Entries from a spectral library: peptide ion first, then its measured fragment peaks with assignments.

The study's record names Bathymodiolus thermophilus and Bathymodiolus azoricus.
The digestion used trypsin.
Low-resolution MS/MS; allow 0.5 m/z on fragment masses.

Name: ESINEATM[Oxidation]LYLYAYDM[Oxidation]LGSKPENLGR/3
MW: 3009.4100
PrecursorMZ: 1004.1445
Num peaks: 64
555.41 6
647.45 14
648.51 13
685.51 10 y6
748.63 7 y13^2+
760.56 7
784.06 17 y14^2+
856.45 8
857.46 8
865.72 21 y15^2+
876.81 6
888.86 8
890.69 6
895.11 22
903.94 7
922.18 26 y16^2+
923.01 13
927.00 7
932.61 20
936.51 7
971.67 23
973.60 11
974.72 8
977.02 11
983.07 12
985.90 11
986.84 21
987.85 12
992.29 34
993.01 18
1043.23 6
1060.21 32 y18^2+
1061.06 14
1075.27 31
1118.50 19
1119.27 8
1133.57 16 y19^2+
1134.30 29
1150.53 7 b10-18
1152.38 17
1153.04 8
1162.75 6
1184.42 100 y20^2+
1185.16 29
1187.95 14
1188.86 6
1189.73 7
1190.81 14
1191.67 7
1210.85 13
1219.87 89 y21^2+
1220.68 39
1247.90 18
1248.93 11
1276.23 7
1284.41 33 y22^2+
1285.19 9
1298.77 41
1332.46 9 y12 or y23-18^2+
1341.48 41 y23^2+
1342.33 18
1355.94 7
1359.90 11
1360.94 14
Posterior probability: 0.99

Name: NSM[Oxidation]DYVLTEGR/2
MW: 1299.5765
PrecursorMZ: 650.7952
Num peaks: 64
232.22 9 y2
313.42 2
349.20 4 b3
361.32 12 y3
446.27 2 b4-18
447.24 5 b4-17
462.27 45 y4
463.32 6 y4 13C
464.30 6
519.89 3
550.40 13 y9^2+
552.28 4
575.32 58 y5
576.32 14 y5 13C
582.21 3
585.28 3
589.89 7
593.65 13 y10^2+
594.30 10
598.62 4
599.36 5
600.44 3
609.20 6 b5-18
610.35 15
615.58 4
616.40 2
618.87 15
624.72 5
625.38 5
627.19 10 b5
628.38 6
632.58 9
633.42 30
634.40 5
638.60 4
639.56 3
641.93 100 parent-18^2+
642.83 11
674.37 33 y6
675.44 10 y6 13C
691.36 4
708.25 7 b6-18
709.28 11 b6-17
710.44 3 b6-17 13C
726.24 18 b6
727.33 5 b6 13C
821.27 6
822.32 16 b7-17
823.46 7 b7-17 13C
830.76 3
837.52 14 y7
838.53 6 y7 13C
839.43 10 b7
840.38 5 b7 13C
866.56 3
905.35 3
923.35 4 b8-17
940.45 3 b8
952.50 17 y8
953.44 11 y8 13C
1051.45 3 b9-18
1052.49 3
1099.52 8 y9
1100.50 7 y9 13C
Posterior probability: 0.99

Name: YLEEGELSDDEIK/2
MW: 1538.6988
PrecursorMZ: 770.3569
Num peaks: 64
249.17 28 a2
277.29 24 b2
389.36 9 y3
406.34 13 b3
427.24 7
504.27 12 y4
535.31 20 b4
536.29 7 b4 13C
557.30 10
574.34 7 b5-18
614.41 8
619.35 35 y5
620.36 9 y5 13C
632.41 19 y11^2+
638.01 7
656.07 9
685.40 7
686.54 10
687.50 10
688.70 18
689.31 8 y6-17
695.97 8
703.39 9 b6-18
705.63 14
706.36 82 y6
707.37 26 y6 13C
721.34 33 b6
722.20 26
731.54 7
752.60 20
753.71 9
757.84 7
759.20 7
761.36 60 parent-18^2+
806.53 8
819.53 69 y7
820.54 22 y7 13C
826.47 7
834.46 35 b7
835.53 9 b7 13C
910.16 12
916.38 9
922.55 10
930.46 7 y8-18
948.49 20 y8
949.53 9 y8 13C
1005.38 78 y9
1006.39 35 y9 13C
1016.66 18
1036.40 12 b9
1040.70 9
1083.70 7
1116.56 14 y10-18
1134.42 56 y10
1135.58 24 y10 13C
1245.60 11 y11-18
1263.55 100 y11
1264.55 35 y11 13C
1280.66 8 b11
1296.75 9
1297.57 8
1298.56 7
1393.63 11 b12
1394.50 9 b12 13C
Posterior probability: 0.99